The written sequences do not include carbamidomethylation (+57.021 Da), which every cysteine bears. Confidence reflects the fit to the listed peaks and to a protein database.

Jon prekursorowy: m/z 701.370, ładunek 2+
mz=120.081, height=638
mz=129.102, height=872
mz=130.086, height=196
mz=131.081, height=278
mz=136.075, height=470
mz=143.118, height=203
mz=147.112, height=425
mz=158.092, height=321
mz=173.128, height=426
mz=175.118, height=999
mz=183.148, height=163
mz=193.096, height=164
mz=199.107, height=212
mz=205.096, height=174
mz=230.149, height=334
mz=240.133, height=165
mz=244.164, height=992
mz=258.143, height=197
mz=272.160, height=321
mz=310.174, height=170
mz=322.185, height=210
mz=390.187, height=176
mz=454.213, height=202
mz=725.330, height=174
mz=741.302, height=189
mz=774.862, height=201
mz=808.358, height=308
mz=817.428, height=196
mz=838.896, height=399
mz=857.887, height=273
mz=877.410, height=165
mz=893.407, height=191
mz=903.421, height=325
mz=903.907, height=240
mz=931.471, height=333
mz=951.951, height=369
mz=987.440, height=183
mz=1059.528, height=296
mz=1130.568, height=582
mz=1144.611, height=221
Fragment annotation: -
Interpretation: not identified
Neutral mass: 1400.725 Da

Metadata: The sample is from Arabidopsis thaliana. Sample conditions: material: anthers; time: flower stage 12-15; extract: immunoprecipitate. Enzyme used for proteolysis: trypsin. Instrument used: LTQ. Fragmentation used: HCD.